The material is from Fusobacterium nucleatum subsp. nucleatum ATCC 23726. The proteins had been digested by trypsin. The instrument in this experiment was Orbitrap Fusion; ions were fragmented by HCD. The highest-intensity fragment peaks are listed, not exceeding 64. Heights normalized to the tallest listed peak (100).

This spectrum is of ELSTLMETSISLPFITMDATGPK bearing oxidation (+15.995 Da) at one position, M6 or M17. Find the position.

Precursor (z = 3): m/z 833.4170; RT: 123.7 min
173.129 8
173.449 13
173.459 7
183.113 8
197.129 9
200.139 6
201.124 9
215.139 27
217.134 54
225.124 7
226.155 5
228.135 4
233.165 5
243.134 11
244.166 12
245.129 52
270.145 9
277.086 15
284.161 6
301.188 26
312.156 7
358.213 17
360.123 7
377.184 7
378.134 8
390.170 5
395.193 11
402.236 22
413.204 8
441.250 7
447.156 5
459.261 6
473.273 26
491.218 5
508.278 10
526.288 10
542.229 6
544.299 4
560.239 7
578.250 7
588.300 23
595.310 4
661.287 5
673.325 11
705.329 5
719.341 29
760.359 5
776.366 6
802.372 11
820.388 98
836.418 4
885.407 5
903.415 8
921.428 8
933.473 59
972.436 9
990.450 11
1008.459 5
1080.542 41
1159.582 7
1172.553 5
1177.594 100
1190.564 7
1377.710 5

M6 fits y_9 at 933.473, y_10 at 1080.542 and y_11 at 1177.594; the alternative, M17, fails to. ELSTLM[+15.9949]ETSISLPFITMDATGPK, with M6 as the site.

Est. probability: 99%
Annotated peaks: 244.166 is y_2 +PK, 301.188 is y_3 +G, 402.236 is y_4 +T, 473.273 is y_5 +A, 588.300 is y_6 +D, 719.341 is y_7 +M, 933.473 is y_9 +IT, 1080.542 is y_10 +F, 1177.594 is y_11 +P, 1377.710 is y_13 +SL, 243.134 is b_2 +EL, 544.299 is b_5 +STL, 921.428 is b_8 +M[+15.9949]ET, 1008.459 is b_9 +S, 226.155 is y_2-H2O, 284.161 is y_3-NH3, 228.135 is y_5-H2O++, 1159.582 is y_11-H2O, 225.124 is b_2-H2O, 312.156 is b_3-H2O, 413.204 is b_4-H2O, 526.288 is b_5-H2O, 673.325 is b_6-H2O, 802.372 is b_7-H2O, 903.415 is b_8-H2O, 990.450 is b_9-H2O, 1190.564 is b_11-H2O, 215.139 is a_2, 173.129 is internal LS-CO, 183.113 is internal LS-H2O, 201.124 is internal LS, 217.134 is internal PF-CO, 245.129 is internal PF, 277.086 is internal M[+15.9949]E, 358.213 is internal LPF, 360.123 is internal M[+15.9949]ET-H2O, 378.134 is internal M[+15.9949]ET, 390.170 is internal LM[+15.9949]E, 459.261 is internal PFIT, 491.218 is internal TLM[+15.9949]E, 705.329 is internal PFITMD